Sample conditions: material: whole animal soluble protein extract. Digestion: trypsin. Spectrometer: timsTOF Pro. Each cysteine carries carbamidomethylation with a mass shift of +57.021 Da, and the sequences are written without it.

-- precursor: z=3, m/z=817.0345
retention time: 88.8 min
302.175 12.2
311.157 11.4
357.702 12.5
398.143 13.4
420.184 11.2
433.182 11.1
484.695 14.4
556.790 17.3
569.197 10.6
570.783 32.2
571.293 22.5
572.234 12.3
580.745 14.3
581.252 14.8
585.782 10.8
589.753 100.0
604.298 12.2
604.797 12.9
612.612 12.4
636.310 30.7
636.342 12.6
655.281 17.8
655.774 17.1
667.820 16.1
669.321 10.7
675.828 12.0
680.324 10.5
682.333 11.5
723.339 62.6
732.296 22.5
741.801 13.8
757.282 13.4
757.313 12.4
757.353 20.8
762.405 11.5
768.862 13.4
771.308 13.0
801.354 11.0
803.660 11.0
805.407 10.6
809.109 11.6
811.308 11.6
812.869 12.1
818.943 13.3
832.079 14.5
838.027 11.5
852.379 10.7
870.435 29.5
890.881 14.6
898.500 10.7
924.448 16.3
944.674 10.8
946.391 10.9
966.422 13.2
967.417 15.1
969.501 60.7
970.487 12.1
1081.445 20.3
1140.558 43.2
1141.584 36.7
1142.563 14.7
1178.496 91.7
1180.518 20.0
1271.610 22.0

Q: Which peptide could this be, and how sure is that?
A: LDFIDH(+15.99)IVGNMPDNEMENTTK (fairly high, 85%)

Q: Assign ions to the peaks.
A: y10++ = 589.753, y10 = 1178.496, y6 = 723.339, b8 = 969.501, b10 = 1140.558, b10++ = 570.783, b11++ = 636.310, b7 = 870.435, y13-NH3++ = 732.296, b11 = 1271.610, b6 = 757.353, y9 = 1081.445, y11++ = 655.281, y10-H2O++ isotope = 581.252, y10-H2O++ = 580.745, y8 = 966.422, b5 = 604.298, b12-H2O++ = 675.828, y7 = 852.379

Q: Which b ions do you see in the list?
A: b5, b6, b7, b8, b10 and b11.